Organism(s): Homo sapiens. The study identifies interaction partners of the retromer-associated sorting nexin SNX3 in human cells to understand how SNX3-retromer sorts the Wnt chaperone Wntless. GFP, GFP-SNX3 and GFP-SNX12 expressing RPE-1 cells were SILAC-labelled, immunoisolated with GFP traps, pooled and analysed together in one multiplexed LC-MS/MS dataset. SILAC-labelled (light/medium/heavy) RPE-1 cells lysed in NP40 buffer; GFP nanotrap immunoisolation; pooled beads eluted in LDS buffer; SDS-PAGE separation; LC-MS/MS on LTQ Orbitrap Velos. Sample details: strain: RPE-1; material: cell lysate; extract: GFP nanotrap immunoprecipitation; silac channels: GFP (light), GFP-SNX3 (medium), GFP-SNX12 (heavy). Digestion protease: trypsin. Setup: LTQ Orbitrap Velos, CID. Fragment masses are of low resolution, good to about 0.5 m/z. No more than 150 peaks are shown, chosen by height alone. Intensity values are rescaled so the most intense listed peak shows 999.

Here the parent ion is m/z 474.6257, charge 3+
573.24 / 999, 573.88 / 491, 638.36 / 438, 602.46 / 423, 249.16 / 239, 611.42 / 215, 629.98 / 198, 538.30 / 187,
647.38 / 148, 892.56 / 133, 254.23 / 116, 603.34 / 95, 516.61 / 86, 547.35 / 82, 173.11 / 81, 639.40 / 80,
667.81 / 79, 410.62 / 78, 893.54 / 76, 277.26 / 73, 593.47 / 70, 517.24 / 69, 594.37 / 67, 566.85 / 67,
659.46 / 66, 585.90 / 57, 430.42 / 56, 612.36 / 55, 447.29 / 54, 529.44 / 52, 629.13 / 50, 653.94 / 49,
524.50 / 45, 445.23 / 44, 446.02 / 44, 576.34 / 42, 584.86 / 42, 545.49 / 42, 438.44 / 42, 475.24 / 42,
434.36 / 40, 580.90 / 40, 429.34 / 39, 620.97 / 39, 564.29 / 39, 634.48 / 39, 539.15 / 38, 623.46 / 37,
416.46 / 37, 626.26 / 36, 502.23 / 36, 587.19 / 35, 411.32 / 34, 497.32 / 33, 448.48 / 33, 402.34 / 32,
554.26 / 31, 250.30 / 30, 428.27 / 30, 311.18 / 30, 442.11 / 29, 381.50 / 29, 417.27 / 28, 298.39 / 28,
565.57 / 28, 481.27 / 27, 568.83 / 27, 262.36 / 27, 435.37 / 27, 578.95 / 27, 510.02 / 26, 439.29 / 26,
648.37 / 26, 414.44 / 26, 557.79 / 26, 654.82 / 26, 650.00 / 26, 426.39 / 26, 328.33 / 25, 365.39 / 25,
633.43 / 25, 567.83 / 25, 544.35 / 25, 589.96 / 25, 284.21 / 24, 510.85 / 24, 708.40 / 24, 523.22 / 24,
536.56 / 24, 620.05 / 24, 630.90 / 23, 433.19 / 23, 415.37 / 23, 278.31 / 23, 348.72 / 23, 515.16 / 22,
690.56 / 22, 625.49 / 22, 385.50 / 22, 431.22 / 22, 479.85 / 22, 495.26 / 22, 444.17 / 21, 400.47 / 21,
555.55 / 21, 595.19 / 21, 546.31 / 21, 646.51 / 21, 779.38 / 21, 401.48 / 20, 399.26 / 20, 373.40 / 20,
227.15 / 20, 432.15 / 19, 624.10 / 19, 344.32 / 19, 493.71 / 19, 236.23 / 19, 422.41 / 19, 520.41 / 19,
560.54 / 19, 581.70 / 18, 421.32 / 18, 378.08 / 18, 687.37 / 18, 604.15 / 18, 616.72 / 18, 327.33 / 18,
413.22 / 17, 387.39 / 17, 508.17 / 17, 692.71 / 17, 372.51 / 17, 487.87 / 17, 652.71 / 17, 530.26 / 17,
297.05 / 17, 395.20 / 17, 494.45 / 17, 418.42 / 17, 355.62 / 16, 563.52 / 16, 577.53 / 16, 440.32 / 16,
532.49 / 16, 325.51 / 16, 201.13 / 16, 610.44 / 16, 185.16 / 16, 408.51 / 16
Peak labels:
249.16 a2
254.23 y2
516.61 y9++
573.24 y10++
629.98 y11++
Best hit: YILATLLK[Label:13C(6)15N(2)]EDVK[Label:13C(6)15N(2)]
Probability: 0.98
Chemical formula: C54[13C]12H112N10[15N]4O19
Monoisotopic mass: 1420.8512 Da
Precursor error: +2.8 ppm
Explained intensity: 20%
Bonds covered: 4 of 11
From protein: Aspartate--tRNA ligase, mitochondrial (DARS2, Q6PI48)
Protein positions: 551-562
Taxon: Homo sapiens
Observed mass: 1420.855 Da
Residues whose order the peaks leave open: A4-D10, V11-K12